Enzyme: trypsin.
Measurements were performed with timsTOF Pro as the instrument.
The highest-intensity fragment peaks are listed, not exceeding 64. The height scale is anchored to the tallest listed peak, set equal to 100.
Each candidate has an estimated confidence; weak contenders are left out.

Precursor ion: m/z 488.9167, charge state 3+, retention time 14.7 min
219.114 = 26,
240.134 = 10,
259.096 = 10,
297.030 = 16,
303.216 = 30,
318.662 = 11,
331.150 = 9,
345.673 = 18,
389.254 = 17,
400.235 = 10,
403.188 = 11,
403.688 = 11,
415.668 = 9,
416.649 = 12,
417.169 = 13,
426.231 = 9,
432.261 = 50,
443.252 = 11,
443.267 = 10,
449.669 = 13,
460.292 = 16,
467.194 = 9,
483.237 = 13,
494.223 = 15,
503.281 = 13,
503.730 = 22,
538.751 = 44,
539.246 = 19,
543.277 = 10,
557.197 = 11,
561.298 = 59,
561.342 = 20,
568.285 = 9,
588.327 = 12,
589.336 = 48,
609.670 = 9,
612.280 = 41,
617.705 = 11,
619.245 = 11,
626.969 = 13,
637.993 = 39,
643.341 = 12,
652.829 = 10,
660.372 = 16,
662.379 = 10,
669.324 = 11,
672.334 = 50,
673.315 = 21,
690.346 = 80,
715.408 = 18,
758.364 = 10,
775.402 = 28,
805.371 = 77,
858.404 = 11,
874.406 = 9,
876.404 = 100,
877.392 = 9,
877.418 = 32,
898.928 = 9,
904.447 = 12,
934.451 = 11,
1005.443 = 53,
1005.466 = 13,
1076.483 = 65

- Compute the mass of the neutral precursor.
  1463.728 Da, calculated as (m/z − 1.00728) × 3.

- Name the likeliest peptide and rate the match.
  KLFAEADEEEKR (confidence 99%)

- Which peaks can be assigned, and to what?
    876.404 y7
  690.346 y5
  805.371 y6
  1076.483 y9
  561.298 y4
  1005.443 y8
  672.334 y5-H2O
  432.261 y3
  589.336 b5
  538.751 y9^2+
  612.280 y10^2+
  303.216 y2
  775.402 b7
  219.114 internal FA
  673.315 y5-NH3
  561.342 a5
  345.673 y5^2+
  389.254 b3
  660.372 b6
  460.292 b4
  494.223 y8-H2O^2+
  483.237 p-NH3^3+
  643.341 b6-NH3
  904.447 b8
  403.688 y6^2+ 13C
  858.404 y7-H2O
  403.188 y6^2+
  443.267 b4-NH3
  758.364 b7-NH3

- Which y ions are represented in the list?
  y2, y3, y4, y5, y6, y7, y8, y9 and y10.

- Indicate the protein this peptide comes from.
  Vesicle-fusing ATPase (XAT740_LOCUS33458, A0A815K413, Adineta ricciae), residues 374 to 385; the same sequence is also encoded elsewhere (other genes: 10).